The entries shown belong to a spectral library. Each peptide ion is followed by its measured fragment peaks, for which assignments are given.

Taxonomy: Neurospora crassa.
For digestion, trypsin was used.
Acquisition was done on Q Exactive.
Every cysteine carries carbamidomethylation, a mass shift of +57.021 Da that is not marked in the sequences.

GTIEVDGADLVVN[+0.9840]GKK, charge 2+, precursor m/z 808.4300
110.071; 14
120.081; 14
129.102; 58 <y(1)-H2O>
130.086; 11 <y(1)-NH3>
131.081; 8 <a(2)>
136.075; 9
141.102; 9
144.081; 12
147.112; 22 <y(1)>
158.092; 5
159.076; 13 <b(2)>
159.092; 17
169.097; 9
171.091; 33
171.113; 11
175.119; 20
183.112; 9
185.165; 49
186.087; 31
186.123; 15
187.144; 10
199.087; 10
201.123; 16
211.108; 8
213.160; 55
215.139; 23
226.118; 9
226.154; 12
228.133; 7
229.119; 8
240.134; 9
243.133; 61
244.092; 10 <internal DGA>
248.113; 10
249.098; 12
253.098; 22
254.150; 90 <b(3)-H2O>
258.145; 5
266.124; 9
270.126; 6
272.161; 12 <b(3)>
275.207; 10 <y(2)>
276.165; 5
283.139; 19
284.196; 14
287.098; 9
299.171; 22
301.149; 10 <internal N[+0.9840]GK>
312.171; 16
328.182; 5
332.229; 50 <y(3)>
348.165; 7
351.167; 11
359.119; 13 <internal DGAD>
365.192; 17
369.180; 15
370.208; 5
373.208; 14 <a(4)>
383.194; 21 <b(4)-H2O>
400.218; 14 <internal VN[+0.9840]GK>
401.203; 28 <b(4)>
429.246; 12 <y(4)-H2O>
444.210; 5
447.256; 100 <y(4)>
454.193; 5
454.265; 5
456.244; 12
472.202; 14
475.251; 5
476.224; 15
482.266; 14 <b(5)-H2O>
517.300; 7
528.313; 8
546.325; 48 <y(5)>
553.266; 8
571.271; 15
589.311; 10
645.398; 14 <y(6)>
670.335; 11
700.316; 4
717.362; 10
744.395; 14
745.404; 17
746.393; 12
758.471; 14 <y(7)>
779.490; 22
844.464; 9
846.406; 16
873.491; 13
961.430; 38
983.543; 8 <y(10)-H2O>
1001.561; 25 <y(10)>
1005.035; 7
1046.505; 8
1074.515; 66
1098.566; 9 <y(11)-H2O>
1116.586; 31 <y(11)>
1215.654; 18 <y(12)>
1272.588; 15
1344.630; 9
Est. probability: 99%

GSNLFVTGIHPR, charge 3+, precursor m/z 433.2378
102.055; 4
110.072; 44 <H immonium>
112.087; 4 <R-NH3 immonium>
115.087; 5
116.071; 5
117.066; 6 <a(2)>
120.081; 100 <F immonium>
127.050; 4 <b(2)-H2O>
129.102; 39
130.065; 10
130.086; 17
132.081; 7
136.076; 36
141.066; 15
143.118; 12
144.081; 9
145.061; 6 <b(2)>
147.113; 27
155.118; 4
157.097; 5
157.133; 4
158.092; 8 <y(1)-NH3>
159.092; 29
169.133; 4
170.060; 8
171.091; 6
171.113; 5
173.092; 15
173.128; 9
175.119; 33 <y(1)>
183.113; 7
183.149; 4
185.091; 4
185.165; 4
187.087; 5
187.144; 11
199.087; 5
199.180; 4
200.139; 10
201.086; 16
201.124; 11
202.082; 3
204.135; 3
205.119; 5 <y(3)²⁺>
207.113; 7
212.103; 3
215.138; 4
217.129; 3
218.128; 4
219.115; 3
219.149; 19
223.156; 3
228.134; 4
230.130; 3
233.165; 29
240.134; 6 <internal VTG-H2O>
247.144; 4
249.159; 4
251.150; 4
253.165; 3
255.145; 4 <y(2)-NH3>
258.091; 7
258.123; 8
258.146; 5 <internal VTG>
259.104; 3 <b(3)>
261.159; 7
272.172; 17 <y(2)>
273.134; 6
276.154; 4
285.087; 3
294.180; 7
296.197; 3
301.129; 11
302.110; 6
310.176; 9
329.162; 4
340.695; 8 <y(6)²⁺>
347.193; 10
390.230; 3 <y(7)²⁺>
409.229; 14 <y(3)>
411.177; 16
429.186; 7
440.262; 8
454.211; 6
463.226; 3
500.223; 8
507.291; 6
531.286; 6
532.311; 4
533.272; 6
551.262; 14
567.330; 3
579.340; 16 <y(5)>
604.308; 15
663.364; 3 <y(6)-NH3>
680.383; 36 <y(6)>
744.387; 4
767.453; 4
779.455; 10 <y(7)>
926.521; 4 <y(8)>
Est. probability: 99%

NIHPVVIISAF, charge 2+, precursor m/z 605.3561
101.071; 2
110.072; 36 <H immonium>
113.071; 2
116.071; 2
120.081; 100 <F immonium>
129.102; 14
130.065; 3
130.086; 5
131.082; 27 <internal SA-CO>
136.076; 13
138.066; 3
141.066; 2 <internal SA-H2O>
143.118; 5
144.081; 2
147.112; 8
155.118; 2
157.134; 5
158.093; 1
159.076; 23 <internal SA>
159.091; 5
166.086; 99 <y(1)>
169.133; 5 <internal PV-CO>
171.091; 2
173.129; 7 <internal IS-CO>
175.119; 13
183.113; 22 <internal IS-H2O>
183.149; 2
184.073; 7
185.129; 2
185.165; 5 <internal VI-CO>
186.123; 5
187.071; 3
187.144; 6
191.118; 4
197.129; 8 <internal PV>
199.180; 9 <internal II-CO>
200.140; 5 <a(2)>
201.123; 7 <internal IS>
202.082; 6
211.144; 2
213.159; 4 <internal VI>
214.120; 2
215.139; 8
219.150; 3
227.175; 3 <internal II>
228.134; 4 <b(2)>
233.141; 2
233.165; 6
235.118; 6 <internal HP>
237.123; 25 <y(2)>
243.133; 4
244.092; 2
251.150; 4 <internal IH>
254.149; 4
296.197; 26 <internal PVV>
314.207; 2 <internal IIS>
316.175; 5
321.204; 2
322.184; 2 <b(6)-NH3²⁺>
324.157; 2 <y(3)>
330.156; 4
334.187; 5 <internal HPV>
347.183; 37 <b(3)-H2O>
361.187; 2
365.192; 70 <b(3)>
376.195; 4
381.287; 2
409.280; 7 <internal PVVI>
433.258; 7 <internal HPVV>
462.245; 4 <b(4)>
505.249; 1
533.316; 6 <a(5)>
544.287; 2 <b(5)-NH3>
546.341; 8
561.313; 27 <b(5)>
593.335; 2
632.388; 12 <a(6)>
636.402; 4
643.354; 6 <b(6)-NH3>
659.418; 2
660.382; 94 <b(6)>
728.434; 4
729.419; 2
730.404; 3
742.453; 3
745.474; 8 <a(7)>
746.468; 4
756.443; 5 <b(7)-NH3>
773.466; 63 <b(7)>
800.439; 2
817.426; 6
842.477; 1
886.546; 8 <b(8)>
913.509; 1
930.513; 7
938.529; 2
955.573; 12 <b(9)-H2O>
973.574; 2 <b(9)>
1043.579; 4
1156.672; 2
Est. probability: 99%